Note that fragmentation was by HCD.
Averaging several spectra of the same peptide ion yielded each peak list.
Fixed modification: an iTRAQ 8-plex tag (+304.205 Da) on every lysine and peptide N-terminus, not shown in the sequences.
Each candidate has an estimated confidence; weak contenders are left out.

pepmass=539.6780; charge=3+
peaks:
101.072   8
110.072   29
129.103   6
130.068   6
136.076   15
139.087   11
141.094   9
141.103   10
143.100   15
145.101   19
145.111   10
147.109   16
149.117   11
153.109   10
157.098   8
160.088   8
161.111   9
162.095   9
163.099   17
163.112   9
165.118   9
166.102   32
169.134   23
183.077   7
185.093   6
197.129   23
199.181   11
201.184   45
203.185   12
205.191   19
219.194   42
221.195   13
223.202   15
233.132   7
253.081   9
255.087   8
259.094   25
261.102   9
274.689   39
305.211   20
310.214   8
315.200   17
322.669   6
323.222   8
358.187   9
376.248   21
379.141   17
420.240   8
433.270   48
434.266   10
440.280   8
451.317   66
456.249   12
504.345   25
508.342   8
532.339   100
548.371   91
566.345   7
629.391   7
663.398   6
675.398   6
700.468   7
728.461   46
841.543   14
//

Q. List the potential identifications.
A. AGVPVLIDPK [high, 99%]

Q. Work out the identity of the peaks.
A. [(274.69, "y2++"), (305.21, "intact tag"), (310.21, "int PVL"), (376.25, "b1"), (433.27, "b2"), (434.27, "b2 iso1"), (451.32, "y1"), (504.35, "a3"), (532.34, "b3"), (548.37, "y2"), (629.39, "b4"), (663.40, "y3"), (700.47, "a5"), (728.46, "b5"), (841.54, "b6")]

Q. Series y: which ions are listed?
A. y1, y2 and y3.

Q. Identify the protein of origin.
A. Bifunctional protein HldE (hldE, P76658), residues 170 to 179.